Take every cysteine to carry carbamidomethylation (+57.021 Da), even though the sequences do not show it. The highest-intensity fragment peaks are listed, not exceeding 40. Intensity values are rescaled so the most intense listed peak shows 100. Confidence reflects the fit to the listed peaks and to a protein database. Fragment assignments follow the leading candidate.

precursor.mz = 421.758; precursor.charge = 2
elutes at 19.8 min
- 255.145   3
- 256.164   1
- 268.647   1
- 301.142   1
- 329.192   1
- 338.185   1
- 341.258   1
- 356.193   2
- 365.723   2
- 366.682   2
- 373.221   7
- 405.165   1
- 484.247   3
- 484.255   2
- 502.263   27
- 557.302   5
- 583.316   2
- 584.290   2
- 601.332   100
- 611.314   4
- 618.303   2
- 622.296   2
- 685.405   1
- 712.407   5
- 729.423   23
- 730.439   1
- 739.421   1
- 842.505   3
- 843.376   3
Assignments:
373.221  y3+
502.263  y4+
601.332  y5+
729.423  y6+
341.258  b3+
255.145  y2-NH3+
356.193  y3-NH3+
484.255  y4-H2O+
583.316  y5-H2O+
712.407  y6-NH3+
Potential peptides:
#1 LKVETPR, probability 99%
Chemical formula: C37H67N11O11 | Calculated monoisotopic mass: 841.5022 Da | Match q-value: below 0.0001 | Observed mass: 841.501 Da

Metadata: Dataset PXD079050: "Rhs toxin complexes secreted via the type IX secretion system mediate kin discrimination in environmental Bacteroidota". Sample origin: Chryseobacterium nematophagum. The protease used was trypsin. The measurements were made on timsTOF HT.